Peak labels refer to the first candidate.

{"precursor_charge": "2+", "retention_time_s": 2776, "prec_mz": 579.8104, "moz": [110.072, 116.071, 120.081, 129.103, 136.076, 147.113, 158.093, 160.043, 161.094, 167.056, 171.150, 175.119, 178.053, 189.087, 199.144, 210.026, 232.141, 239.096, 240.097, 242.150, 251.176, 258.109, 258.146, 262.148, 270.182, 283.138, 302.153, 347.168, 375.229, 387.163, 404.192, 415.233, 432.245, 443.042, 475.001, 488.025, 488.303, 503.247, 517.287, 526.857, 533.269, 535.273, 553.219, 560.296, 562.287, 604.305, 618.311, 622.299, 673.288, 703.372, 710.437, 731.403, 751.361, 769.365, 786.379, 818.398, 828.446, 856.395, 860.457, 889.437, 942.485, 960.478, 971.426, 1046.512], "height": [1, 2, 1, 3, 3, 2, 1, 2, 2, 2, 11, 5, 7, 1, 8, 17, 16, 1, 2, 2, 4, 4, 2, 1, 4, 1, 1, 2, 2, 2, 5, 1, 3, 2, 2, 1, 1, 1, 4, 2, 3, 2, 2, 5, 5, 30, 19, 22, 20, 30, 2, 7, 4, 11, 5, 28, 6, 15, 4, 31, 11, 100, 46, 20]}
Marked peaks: y1-NH3 at 158.093, a2 at 171.150, y1 at 175.119, b2 at 199.144, int. VAA at 242.150, int. VAS at 258.146, b3 at 270.182, y8 at 818.398, y9 at 889.437, y10 at 960.478
Assignment: VVAAEAVASDAR (90%)
Theoretical neutral mass: 1157.6041 Da
Explained intensity: 34%
Protein match: Uncharacterized protein (CHLRE_07g320200v5, A0A2K3DIZ7)
Protein's organism: Chlamydomonas reinhardtii
Order taken from the database: E5-A11
Another precursor seems to contribute: VNGGPLGEGLDK/2 at m/z 578.30, with y1 at 147.113, y4 at 432.245, y6 at 618.311, y8 at 828.446, y10 at 942.485

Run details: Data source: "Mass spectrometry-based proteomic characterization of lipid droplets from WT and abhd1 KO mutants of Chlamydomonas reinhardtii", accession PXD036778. The origin of the sample is Chlamydomonas reinhardtii. Proteolysis: trypsin. The mass spectrometer was Q Exactive HF.